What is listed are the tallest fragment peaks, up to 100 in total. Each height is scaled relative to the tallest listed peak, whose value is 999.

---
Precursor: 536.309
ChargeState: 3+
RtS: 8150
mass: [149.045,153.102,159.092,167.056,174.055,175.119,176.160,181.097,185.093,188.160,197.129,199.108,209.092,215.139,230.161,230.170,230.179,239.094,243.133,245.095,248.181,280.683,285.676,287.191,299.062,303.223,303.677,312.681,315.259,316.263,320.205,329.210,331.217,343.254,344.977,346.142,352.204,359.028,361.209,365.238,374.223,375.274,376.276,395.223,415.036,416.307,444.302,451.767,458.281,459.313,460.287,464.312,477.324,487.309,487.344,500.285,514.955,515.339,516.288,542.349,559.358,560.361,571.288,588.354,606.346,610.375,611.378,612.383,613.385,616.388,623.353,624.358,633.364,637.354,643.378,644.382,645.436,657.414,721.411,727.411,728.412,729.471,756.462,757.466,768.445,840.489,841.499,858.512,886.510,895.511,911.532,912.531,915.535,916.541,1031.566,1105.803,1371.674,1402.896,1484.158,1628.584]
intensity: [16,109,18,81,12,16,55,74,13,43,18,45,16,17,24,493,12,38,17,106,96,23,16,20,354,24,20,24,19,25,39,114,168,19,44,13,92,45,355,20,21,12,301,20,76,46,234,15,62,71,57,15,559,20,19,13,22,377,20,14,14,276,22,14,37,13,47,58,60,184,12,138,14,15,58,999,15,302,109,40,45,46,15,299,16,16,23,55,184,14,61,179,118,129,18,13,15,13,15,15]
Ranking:
* (tmt)-TIAELEPM(ox)TK(tmt), 99%
Modifications: a TMT 6/10/11-plex tag on the N-terminus, oxidation on M8 and a TMT 6/10/11-plex tag on K10 | Theoretical neutral mass: 1605.9053 Da | Explained intensity: 68% | Source protein: V-set and immunoglobulin domain-containing protein 1 (VSIG1, Q86XK7) | Location: 272-281 | Observed mass: 1605.905 Da | Order not fixed by the main ion series: none
Annotation: internal EL-CO 215.139; y2-H2O++ 230.161; tag ion 230.170; internal EL 243.133; internal PM(ox) 245.095; y3-CH4SO++ 280.683; a1+ 303.223; y3-H2O++ 303.677; y3++ 312.681; y4-CH4SO++ 329.210; b1+ 331.217; internal PM(ox)T 346.142; y4-H2O++ 352.204; y4++ 361.209; y1+ 376.276; a2+ 416.307; b2+ 444.302; y2-H2O+ 459.313; y2+ 477.324; a3+ 487.344; b3+ 515.339; y3-CH4SO+ 560.361; y3-H2O+ 606.346; a4+ 616.388; y3+ 624.358; b4+ 644.382; y4-CH4SO+ 657.414; y4+ 721.411; a5+ 729.471; b5+ 757.466; a6+ 858.512; b6+ 886.510

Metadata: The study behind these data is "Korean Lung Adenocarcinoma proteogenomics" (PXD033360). Biological source: Homo sapiens. Sample details: material: lung tissue; clinical group: never-smoker lung adenocarcinoma without EGFR or ALK alteration; extract: tryptic peptides, high-pH reversed-phase fraction, global proteome; fraction: 14. Protease: trypsin. Instrument = Q Exactive; fragmentation = HCD.